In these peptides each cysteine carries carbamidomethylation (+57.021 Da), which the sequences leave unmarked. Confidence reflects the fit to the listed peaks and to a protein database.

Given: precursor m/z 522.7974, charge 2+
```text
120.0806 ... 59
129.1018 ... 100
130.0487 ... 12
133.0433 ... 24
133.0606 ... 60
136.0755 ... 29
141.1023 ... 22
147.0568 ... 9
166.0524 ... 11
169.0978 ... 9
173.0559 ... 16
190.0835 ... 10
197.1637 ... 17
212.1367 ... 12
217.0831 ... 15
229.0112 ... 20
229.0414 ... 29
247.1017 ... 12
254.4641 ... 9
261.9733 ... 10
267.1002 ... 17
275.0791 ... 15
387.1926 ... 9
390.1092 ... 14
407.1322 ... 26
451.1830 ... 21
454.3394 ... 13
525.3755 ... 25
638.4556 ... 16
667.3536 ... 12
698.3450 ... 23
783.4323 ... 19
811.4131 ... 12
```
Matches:
1. KILVALCGGN | very high, 99%
Modifications: only the fixed ones | Elemental formula: C45H81N13O13S | Error: +0.5 ppm | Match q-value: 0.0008 | From protein: Annexin A1 (ANXA1, P04083) | Residues: 337-346
Peak assignments: 133.04: imm C(cam), 133.06: y1, 173.06: y2-NH3, 190.08: y2, 247.10: y3, 275.08: int CGG, 390.11: y4-NH3, 407.13: y4, 454.34: b4, 525.38: b5, 638.46: b6

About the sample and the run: Sample source (organism): Homo sapiens. The sample: material: frontal cortex; clinical group: Alzheimer's disease. The proteins underwent Lys-N digestion. Measured on Orbitrap Eclipse (HCD).